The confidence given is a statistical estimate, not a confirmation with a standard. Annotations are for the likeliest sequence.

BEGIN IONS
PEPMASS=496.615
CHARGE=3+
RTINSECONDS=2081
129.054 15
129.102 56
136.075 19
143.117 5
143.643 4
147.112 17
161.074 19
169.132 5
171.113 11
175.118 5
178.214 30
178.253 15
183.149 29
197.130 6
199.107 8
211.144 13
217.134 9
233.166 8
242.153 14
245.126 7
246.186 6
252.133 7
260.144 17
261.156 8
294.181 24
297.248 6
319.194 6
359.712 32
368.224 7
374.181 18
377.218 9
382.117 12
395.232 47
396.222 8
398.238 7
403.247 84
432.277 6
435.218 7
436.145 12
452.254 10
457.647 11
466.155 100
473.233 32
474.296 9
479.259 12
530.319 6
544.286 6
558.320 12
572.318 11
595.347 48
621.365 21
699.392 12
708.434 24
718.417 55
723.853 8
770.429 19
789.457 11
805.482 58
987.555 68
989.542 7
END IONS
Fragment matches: 129.102 is y1-H2O; 147.112 is y1; 242.153 is b3; 246.186 is y2; 359.712 is y6++; 395.232 is y7++; 474.296 is y4; 621.365 is y5; 699.392 is b7; 718.417 is y6; 770.429 is b8; 789.457 is y7; 987.555 is y9
Matches: {"AGIMKPTAPFEVVK": "high"}
Modifications: none
Elemental formula: C69H114N16O18S
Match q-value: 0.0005
Source protein: Uncharacterized protein (I4F81_011886, A0ACC3CHN7)
Protein positions: 155-168
Precursor neutral mass: 1486.823 Da

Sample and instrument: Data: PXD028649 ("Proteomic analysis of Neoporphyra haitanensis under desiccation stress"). Taxon: Pyropia haitanensis. Conditions of this sample: material: thalli; treatment: desiccation to 5% relative water content. Cleavage enzyme: trypsin. The peptide ions were fragmented by HCD; the mass spectrometer was Orbitrap Fusion Lumos.